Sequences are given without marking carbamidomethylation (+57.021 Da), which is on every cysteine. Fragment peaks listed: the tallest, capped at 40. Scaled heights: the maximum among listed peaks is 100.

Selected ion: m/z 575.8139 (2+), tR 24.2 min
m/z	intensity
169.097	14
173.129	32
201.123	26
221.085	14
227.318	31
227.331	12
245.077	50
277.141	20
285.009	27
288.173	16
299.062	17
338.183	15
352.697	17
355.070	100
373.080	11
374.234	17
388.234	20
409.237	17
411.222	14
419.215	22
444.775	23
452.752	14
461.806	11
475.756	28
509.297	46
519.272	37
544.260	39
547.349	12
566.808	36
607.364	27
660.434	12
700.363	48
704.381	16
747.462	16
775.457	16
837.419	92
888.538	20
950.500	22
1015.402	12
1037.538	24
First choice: LSLHRPALED, probability 0.99
Monoisotopic mass: 1149.6142 Da
Share of listed intensity explained: 64%
Order not fixed by the main ion series: P6-A7
Ion assignments: {"internal PA": 169.10, "a2": 173.13, "b2": 201.12, "y2-H2O": 245.08, "internal SLH": 338.18, "b7++": 388.23, "internal PALE": 411.22, "y7++": 419.22, "b8++": 444.78, "y8++": 475.76, "b9++": 509.30, "y9++": 519.27, "y5": 544.26, "parent-H2O++": 566.81, "b5": 607.36, "y6": 700.36, "a7": 747.46, "b7": 775.46, "y7": 837.42, "b8": 888.54, "y8": 950.50, "y9": 1037.54}

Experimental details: Proteolysis: trypsin. The peptide ions were fragmented by HCD.